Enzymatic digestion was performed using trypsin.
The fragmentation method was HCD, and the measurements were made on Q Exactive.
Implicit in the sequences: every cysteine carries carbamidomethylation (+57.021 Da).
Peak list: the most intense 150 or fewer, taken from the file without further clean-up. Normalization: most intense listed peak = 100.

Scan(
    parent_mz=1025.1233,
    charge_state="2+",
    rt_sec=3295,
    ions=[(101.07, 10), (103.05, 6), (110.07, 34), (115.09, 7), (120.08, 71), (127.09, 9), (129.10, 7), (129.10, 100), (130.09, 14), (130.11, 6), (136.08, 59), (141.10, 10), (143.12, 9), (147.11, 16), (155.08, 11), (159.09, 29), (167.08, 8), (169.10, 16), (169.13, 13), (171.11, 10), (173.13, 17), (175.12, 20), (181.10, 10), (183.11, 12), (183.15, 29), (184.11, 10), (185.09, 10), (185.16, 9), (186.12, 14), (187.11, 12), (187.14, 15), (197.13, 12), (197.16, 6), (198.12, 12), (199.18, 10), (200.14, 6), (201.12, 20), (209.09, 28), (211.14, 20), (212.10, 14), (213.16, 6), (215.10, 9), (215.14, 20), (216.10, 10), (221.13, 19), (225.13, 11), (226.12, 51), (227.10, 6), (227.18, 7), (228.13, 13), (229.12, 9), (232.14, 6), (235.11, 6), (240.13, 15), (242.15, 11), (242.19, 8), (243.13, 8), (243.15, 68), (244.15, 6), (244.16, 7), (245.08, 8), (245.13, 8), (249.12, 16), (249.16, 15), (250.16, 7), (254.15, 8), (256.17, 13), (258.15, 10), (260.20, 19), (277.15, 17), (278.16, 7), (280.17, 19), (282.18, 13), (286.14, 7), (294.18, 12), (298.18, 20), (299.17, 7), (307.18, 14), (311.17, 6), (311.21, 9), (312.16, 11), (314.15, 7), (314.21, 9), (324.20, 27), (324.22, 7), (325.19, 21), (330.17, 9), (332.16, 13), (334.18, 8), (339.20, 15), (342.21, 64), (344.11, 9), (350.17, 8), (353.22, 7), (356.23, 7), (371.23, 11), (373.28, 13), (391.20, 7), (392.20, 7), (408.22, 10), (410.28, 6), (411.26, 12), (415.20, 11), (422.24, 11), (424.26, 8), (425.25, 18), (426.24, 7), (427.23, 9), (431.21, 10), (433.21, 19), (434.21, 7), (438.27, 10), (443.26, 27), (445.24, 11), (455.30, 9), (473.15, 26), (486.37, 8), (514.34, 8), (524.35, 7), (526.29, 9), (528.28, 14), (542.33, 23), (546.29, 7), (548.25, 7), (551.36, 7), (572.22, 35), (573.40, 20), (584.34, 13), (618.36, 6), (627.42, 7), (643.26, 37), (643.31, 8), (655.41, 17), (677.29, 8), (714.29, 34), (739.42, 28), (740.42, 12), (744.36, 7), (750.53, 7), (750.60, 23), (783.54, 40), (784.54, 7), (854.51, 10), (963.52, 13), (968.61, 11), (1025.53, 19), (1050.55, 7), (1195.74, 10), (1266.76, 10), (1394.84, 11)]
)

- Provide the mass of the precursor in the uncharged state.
  2048.232 Da, i.e. (m/z − 1.00728) × 2.

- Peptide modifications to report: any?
  The answer is no.

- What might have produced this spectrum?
  NKVTVLGAAGGIGQPLSLLLK
Est. probability: 99%

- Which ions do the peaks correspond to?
  101.07 = Imm-Q | 129.10 = y1-H2O | 130.09 = y1-NH3 | 130.11 = y1-H2O isotope | 147.11 = y1 | 225.13 = b2-H2O | 226.12 = b2-NH3 | 228.13 = GGI internal | 242.15 = LGA internal | 242.19 = y2-H2O | 243.15 = b2 | 244.15 = b2 isotope | 260.20 = y2 | 280.17 = PLS-H2O internal | 298.18 = PLS internal | 299.17 = IGQ internal | 314.21 = TVL internal | 324.20 = b3-H2O | 325.19 = b3-NH3 | 339.20 = QPL internal | 342.21 = b3 | 371.23 = TVLG internal | 373.28 = y3 | 411.26 = PLSL internal | 425.25 = b4-H2O | 426.24 = b4-NH3 | 443.26 = b4 | 486.37 = y4 | 514.34 = a5 | 542.33 = b5 | 573.40 = y5 | 627.42 = a6 | 655.41 = b6 | 783.54 = y7 | 784.54 = y7 isotope | 854.51 = b9 | 968.61 = y9 | 1195.74 = y12 | 1266.76 = y13 | 1394.84 = y15

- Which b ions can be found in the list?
  b2, b3, b4, b5, b6 and b9.

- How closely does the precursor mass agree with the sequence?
  The error is -1.8 ppm, given a calculated m/z of 1025.1252.

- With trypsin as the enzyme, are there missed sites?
  1 altogether: after K2.

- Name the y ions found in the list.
  y1, y2, y3, y4, y5, y7, y9, y12, y13 and y15.